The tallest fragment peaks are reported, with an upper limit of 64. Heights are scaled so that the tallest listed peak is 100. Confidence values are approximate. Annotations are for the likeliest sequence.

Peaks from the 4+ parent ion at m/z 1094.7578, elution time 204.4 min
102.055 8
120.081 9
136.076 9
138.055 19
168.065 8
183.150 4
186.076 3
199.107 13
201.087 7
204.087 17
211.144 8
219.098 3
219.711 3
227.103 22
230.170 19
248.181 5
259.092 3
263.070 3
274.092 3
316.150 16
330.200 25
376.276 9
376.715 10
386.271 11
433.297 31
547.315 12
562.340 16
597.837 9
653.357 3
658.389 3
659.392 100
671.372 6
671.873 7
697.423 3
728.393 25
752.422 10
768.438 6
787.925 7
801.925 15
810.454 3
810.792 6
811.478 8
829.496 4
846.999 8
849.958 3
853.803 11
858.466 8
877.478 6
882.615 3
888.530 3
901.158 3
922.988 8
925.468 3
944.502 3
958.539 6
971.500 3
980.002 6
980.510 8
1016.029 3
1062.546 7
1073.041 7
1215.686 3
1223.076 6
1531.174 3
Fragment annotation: 102.055 = imm E; 120.081 = imm F; 183.150 = internal-IP-CO; 199.107 = internal-PE-CO; 211.144 = internal-IP; 227.103 = internal-PE; 230.170 = whole tag; 259.092 = internal-EE; 263.070 = internal-DM(ox); 330.200 = y4^2+; 376.276 = y1; 376.715 = b5^2+; 386.271 = b1; 433.297 = y2; 547.315 = b8^2+; 562.340 = y3; 597.837 = b9^2+; 659.392 = y4; 671.372 = b10^2+; 671.873 = b10^2+ iso1; 728.393 = b11^2+; 752.422 = b5; 801.925 = b12^2+; 811.478 = y6-H2O; 829.496 = y6; 849.958 = b13-NH3^2+; 858.466 = b13^2+; 922.988 = b14^2+; 958.539 = y7; 971.500 = b15-NH3^2+; 980.002 = b15^2+; 980.510 = b15^2+ iso1; 1073.041 = b17^2+
Leading candidate: (tmt)-RPPGDVLETFNFLENADDS(ph)DEEENDM(ox)IEGIPEGK(tmt)
Confidence in the match: 99%
Next best: none close
Theoretical neutral mass: 4374.9769 Da
Precursor error: +5.8 ppm
Intensity explained: 70%
Cleavages seen: 17 of 33
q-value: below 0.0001
Protein: Striatin-3 (Strn3, Q9ERG2)
Location: 239-272
Species: Mus musculus

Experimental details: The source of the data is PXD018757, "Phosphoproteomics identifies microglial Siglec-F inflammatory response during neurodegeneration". Taxonomy: Mus musculus. The sample: method: TMT labelled, phosphopeptide enrichment, LC-MS/MS. Cleaved with trypsin. Fragmentation was done with HCD.